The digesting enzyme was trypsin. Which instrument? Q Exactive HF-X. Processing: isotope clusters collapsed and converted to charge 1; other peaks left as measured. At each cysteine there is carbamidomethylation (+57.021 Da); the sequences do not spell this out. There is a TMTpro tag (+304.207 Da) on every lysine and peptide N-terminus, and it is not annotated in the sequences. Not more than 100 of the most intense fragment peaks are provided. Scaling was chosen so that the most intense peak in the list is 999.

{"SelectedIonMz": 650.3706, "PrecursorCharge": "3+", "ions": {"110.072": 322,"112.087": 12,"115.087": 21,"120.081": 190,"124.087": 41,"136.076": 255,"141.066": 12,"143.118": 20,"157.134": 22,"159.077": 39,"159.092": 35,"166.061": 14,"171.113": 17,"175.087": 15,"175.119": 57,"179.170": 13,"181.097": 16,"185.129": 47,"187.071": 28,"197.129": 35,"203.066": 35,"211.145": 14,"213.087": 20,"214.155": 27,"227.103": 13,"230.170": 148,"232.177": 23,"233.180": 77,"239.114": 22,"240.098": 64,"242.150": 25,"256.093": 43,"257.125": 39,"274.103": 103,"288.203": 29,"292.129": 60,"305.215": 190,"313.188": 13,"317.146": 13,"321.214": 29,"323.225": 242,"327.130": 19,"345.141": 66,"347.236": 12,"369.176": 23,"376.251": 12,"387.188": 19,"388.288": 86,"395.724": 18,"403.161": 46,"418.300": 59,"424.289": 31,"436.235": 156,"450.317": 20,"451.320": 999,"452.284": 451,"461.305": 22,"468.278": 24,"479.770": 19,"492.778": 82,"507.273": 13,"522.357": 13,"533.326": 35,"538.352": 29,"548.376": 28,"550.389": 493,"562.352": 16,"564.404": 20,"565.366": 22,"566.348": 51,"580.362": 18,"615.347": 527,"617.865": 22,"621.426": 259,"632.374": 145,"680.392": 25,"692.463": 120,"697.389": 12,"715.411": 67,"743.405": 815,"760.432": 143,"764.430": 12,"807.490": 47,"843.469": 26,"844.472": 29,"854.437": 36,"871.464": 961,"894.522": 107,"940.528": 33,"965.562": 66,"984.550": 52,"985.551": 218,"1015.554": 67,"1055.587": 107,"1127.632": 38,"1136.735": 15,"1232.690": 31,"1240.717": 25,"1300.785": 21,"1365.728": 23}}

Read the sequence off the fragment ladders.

Taking the precursor at m/z 650.3706 with its charge of 3+, we get a neutral mass of 1948.090 Da.

y ladder (C-terminus first), start = water + proton (19.018):
y1 451.320: +432.302 = K(+304.21)
y2 550.389: +99.069 = V
y3 621.426: +71.037 = A
y4 692.463: +71.037 = A
y5 807.490: +115.027 = D
y6 894.522: +87.032 = S
y7 965.562: +71.040 = A
MH+ exceeds the last y ion by 983.54, corresponding to a stretch of undetermined residues

Reading the b ions from the N-terminus, with a proton (1.007) as the start:
b1 452.284: +451.277 = F with the terminal +304.21
b2 615.347: +163.063 = Y
b3 743.405: +128.058 = Q
b4 871.464: +128.059 = Q
b5 984.550: +113.086 = L/I
b6 1055.587: +71.037 = A

Peptide matched to the spectrum: FYQQIASDAAVK, computed mass 1948.092 Da. Telling L from I takes more than these masses.

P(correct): 99%
Ion assignments: 120.081: imm. F; 136.076: imm. Y; 141.066: internal-AS-18; 143.118: internal-AV-28; 157.134: internal-IA-28; 159.077: internal-AS; 171.113: internal-AV; 185.129: internal-IA; 187.071: internal-DA; 203.066: internal-SD; 214.155: internal-QI-28; 242.150: internal-QI; 256.093: internal-ASD-18; 257.125: internal-QQ; 274.103: internal-ASD; 292.129: internal-YQ; 305.215: whole tag; 313.188: internal-QIA; 345.141: internal-ASDA; 387.188: internal-IASD; 424.289: a1; 451.320: y1; 452.284: b1; 550.389: y2; 615.347: b2; 621.426: y3; 692.463: y4; 715.411: a3; 743.405: b3; 807.490: y5; 843.469: a4; 854.437: b4-17; 871.464: b4; 894.522: y6; 965.562: y7; 984.550: b5; 1055.587: b6